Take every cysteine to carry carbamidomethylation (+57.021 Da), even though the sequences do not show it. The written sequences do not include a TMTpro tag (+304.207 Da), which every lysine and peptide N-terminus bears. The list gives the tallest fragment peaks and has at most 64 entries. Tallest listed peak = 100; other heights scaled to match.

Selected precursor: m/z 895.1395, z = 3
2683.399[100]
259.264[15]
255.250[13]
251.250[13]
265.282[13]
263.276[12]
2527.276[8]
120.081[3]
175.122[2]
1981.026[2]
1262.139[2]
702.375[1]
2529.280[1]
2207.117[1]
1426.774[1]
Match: LQAFGFCEYKEPESTLR [low]
Interpreted peaks: 120.081 is imm F, 175.122 is y1, 702.375 is y6, 1426.774 is y9, 2683.399 is precursor

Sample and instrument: Biological source: Cricetulus griseus. Sample details: run type: fraction series; strain: CHO-K1 GS; material: cells; extract: tryptic peptides, high pH reversed-phase fraction; fraction: fraction 3. The protease here was trypsin. Instrument used: timsTOF Pro.